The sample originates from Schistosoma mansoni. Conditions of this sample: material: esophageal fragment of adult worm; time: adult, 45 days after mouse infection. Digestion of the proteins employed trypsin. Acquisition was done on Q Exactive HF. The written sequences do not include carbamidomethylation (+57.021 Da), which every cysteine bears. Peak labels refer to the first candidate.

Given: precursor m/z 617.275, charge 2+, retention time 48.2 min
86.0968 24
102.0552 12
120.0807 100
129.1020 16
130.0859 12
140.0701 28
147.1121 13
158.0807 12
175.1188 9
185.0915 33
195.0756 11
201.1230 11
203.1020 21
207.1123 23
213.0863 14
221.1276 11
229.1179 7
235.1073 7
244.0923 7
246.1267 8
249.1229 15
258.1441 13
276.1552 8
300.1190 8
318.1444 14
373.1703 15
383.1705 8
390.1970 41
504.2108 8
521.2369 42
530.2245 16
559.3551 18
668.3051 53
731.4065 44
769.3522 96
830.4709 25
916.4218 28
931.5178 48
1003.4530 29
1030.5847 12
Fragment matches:
y1 +K	147.1121
y2 +E	276.1552
y3 +N	390.1970
y4 +M	521.2369
y5 +F	668.3051
y6 +T	769.3522
y7 +F	916.4218
y8 +S	1003.4530
y1-18	129.1020
y1-17	130.0859
y2-18	258.1441
y3-17	373.1703
y4-17	504.2108
b2-18	213.0863
b3-18	300.1190
a1	102.0552
a2	203.1020
int. SF-28	207.1123
int. FT-28	221.1276
int. SF	235.1073
int. NE	244.0923
int. FT	249.1229
imm F	120.0807
Top candidate: ETSFTFMNEK
ID confidence: 0.99
Modified residues: none
Formula: C54H80N12O19S
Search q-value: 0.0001
Source protein: Putative profilin splice variant 4 (PFN1, G4VTE3)
Measured neutral mass: 1232.535 Da
Residues whose order the peaks leave open: E1-T2
Likely interfering peptide: TTVTVGDVTAIR, 2+, precursor 616.84. Ions: y1 175.1188, y5 559.3551, y7 731.4065, y8 830.4709, y9 931.5178, y10 1030.5847